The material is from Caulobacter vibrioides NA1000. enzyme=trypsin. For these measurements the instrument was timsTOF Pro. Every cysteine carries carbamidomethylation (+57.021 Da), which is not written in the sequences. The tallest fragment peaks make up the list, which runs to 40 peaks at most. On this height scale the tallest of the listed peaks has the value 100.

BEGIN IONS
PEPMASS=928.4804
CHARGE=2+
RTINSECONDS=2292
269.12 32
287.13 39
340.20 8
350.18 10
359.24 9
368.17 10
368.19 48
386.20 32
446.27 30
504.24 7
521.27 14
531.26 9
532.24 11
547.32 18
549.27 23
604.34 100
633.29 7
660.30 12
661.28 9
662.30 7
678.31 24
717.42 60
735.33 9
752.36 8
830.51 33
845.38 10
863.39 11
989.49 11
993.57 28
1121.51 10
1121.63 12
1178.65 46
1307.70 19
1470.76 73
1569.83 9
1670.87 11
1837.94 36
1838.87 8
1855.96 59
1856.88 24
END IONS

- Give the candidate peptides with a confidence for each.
  ANTVYEGQYLLGTSIAR
Match confidence: confident, 99%
Close rivals: nothing close

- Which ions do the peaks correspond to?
  359.24 (y3), 446.27 (y4), 547.32 (y5), 604.34 (y6), 717.42 (y7), 830.51 (y8), 993.57 (y9), 1121.63 (y10), 1178.65 (y11), 1307.70 (y12), 1470.76 (y13), 1569.83 (y14), 1670.87 (y15), 287.13 (b3), 386.20 (b4), 549.27 (b5), 678.31 (b6), 735.33 (b7), 863.39 (b8), 269.12 (b3-H2O), 368.19 (b4-H2O), 531.26 (b5-H2O), 532.24 (b5-NH3), 660.30 (b6-H2O), 661.28 (b6-NH3), 845.38 (b8-H2O), 1121.51 (b10-H2O), 521.27 (a5), 1855.96 (p)

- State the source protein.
  Argininosuccinate synthase (argG, B8GXL9), residues 84 to 100.

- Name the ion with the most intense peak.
  That's y6 at m/z 604.34, in other words the last 6 residues (GTSIAR), charge 1+.